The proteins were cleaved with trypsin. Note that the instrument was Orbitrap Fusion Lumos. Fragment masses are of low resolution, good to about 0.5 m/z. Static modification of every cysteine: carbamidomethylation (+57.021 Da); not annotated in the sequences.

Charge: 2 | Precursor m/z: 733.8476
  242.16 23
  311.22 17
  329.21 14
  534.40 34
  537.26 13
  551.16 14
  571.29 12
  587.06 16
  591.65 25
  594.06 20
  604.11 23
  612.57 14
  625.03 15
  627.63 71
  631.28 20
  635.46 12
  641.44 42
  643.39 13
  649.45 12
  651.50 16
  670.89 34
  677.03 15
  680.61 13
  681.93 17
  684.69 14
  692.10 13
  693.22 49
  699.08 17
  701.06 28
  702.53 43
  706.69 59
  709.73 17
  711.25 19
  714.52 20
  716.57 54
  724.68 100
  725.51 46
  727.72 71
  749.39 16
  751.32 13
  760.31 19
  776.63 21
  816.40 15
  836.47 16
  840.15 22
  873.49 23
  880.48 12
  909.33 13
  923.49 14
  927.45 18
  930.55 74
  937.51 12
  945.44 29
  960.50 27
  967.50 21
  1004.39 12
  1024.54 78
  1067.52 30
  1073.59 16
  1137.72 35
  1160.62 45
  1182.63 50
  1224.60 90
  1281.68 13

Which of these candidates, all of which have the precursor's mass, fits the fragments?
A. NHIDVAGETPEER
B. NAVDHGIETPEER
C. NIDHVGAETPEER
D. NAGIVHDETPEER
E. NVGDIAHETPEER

Candidate B. Ion matches (b and y): 5 for A, 15 for B, 5 for C, 9 for D and 6 for E.

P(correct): 0.99
Explained peaks: 631.28 -> y5, 760.31 -> y6, 873.49 -> y7, 930.55 -> y8, 1067.52 -> y9, 534.40 -> y9++, 1182.63 -> y10, 1281.68 -> y11, 641.44 -> y11++, 677.03 -> y12++, 537.26 -> b5, 836.47 -> b8, 937.51 -> b9, 724.68 -> prec-H2O++